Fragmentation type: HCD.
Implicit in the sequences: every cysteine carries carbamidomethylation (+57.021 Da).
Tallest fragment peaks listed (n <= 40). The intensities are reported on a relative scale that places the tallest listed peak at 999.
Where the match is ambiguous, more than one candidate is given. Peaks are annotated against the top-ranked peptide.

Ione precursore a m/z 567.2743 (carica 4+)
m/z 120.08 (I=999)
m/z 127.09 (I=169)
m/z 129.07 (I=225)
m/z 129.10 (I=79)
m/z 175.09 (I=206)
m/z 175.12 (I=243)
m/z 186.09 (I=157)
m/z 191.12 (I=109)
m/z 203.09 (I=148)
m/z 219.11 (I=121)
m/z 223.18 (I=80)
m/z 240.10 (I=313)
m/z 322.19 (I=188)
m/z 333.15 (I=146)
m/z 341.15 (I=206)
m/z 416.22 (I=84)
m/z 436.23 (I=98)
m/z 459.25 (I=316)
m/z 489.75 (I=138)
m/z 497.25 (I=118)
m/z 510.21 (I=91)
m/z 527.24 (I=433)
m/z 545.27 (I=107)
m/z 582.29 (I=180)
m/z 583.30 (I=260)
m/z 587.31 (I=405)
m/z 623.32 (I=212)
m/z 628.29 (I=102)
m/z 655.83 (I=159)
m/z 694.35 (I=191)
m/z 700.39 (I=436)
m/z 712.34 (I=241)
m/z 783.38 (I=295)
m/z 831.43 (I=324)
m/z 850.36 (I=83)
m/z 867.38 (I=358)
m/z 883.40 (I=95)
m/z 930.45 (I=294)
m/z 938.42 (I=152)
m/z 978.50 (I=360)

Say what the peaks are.
175.12 = y1; 322.19 = y2; 459.25 = y3; 587.31 = y4; 700.39 = y5; 831.43 = y6; 416.22 = y6++; 978.50 = y7; 489.75 = y7++; 582.29 = y9++; 655.83 = y10++; 545.27 = y8-NH3++; 240.10 = b2-H2O; 527.24 = b4-H2O; 867.38 = b7-H2O; 938.42 = b8-H2O; 186.09 = int. GQ; 191.12 = int. AF-CO; 219.11 = int. AF; 333.15 = int. FGQ; 341.15 = int. PQD; 497.25 = int. RPQD; 120.08 = imm F

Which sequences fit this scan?
EQMRPQDAFGQFMLQHFR
Assignment confidence: high

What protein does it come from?
tRNA wybutosine-synthesizing protein 4 (LCMT2, O60294), residues 219 to 236.

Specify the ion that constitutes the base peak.
At m/z 120.08: imm F, corresponding to the immonium ion of phenylalanine.

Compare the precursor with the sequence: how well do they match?
That is an error of +4.8 ppm, since the calculated m/z is 567.2716.

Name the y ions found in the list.
y1, y2, y3, y4, y5, y6, y7, y9 and y10.